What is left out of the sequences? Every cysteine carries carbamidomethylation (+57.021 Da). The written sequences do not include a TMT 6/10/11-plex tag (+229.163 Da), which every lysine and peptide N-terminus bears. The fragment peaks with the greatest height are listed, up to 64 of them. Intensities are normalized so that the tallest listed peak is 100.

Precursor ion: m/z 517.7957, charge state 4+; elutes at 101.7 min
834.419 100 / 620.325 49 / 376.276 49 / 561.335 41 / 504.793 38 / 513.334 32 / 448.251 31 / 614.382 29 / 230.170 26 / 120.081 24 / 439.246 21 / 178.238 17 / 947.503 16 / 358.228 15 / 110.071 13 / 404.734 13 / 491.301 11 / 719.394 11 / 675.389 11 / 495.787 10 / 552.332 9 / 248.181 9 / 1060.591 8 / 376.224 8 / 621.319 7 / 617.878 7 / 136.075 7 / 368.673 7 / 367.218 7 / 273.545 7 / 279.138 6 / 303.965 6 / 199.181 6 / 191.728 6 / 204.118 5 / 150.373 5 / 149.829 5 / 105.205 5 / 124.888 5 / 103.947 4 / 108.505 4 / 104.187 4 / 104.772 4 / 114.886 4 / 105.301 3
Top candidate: QFDVDILISGHTHK
Confidence in the match: almost certain, 99%
Alternative assignments: n/a
Formula: C88[13C]8H152N22[15N]2O26
Intensity explained: 81%
Backbone bonds with an ion: 12 of 13
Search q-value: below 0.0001
Taxon: Felis catus
Order not shown by the fragments: F2-D3
Assignments: 376.276 = y(1) | 513.334 = y(2) | 614.382 = y(3) | 376.224 = y(4)++ | 404.734 = y(5)++ | 448.251 = y(6)++ | 504.793 = y(7)++ | 561.335 = y(8)++ | 617.878 = y(9)++ | 675.389 = y(10)++ | 358.228 = b(1) | 620.325 = b(3) | 719.394 = b(4) | 834.419 = b(5) | 947.503 = b(6) | 1060.591 = b(7) | 367.218 = y(4)-H2O++ | 439.246 = y(6)-H2O++ | 495.787 = y(7)-H2O++ | 552.332 = y(8)-H2O++ | 110.071 = Imm-H | 120.081 = Imm-F | 230.170 = intact tag

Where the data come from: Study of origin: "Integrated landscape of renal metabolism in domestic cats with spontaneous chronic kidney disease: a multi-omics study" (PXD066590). The analysed material came from Felis catus. Recorded for this sample: material: kidney medulla. Proteins were digested with trypsin. Instrument: Orbitrap Fusion Lumos.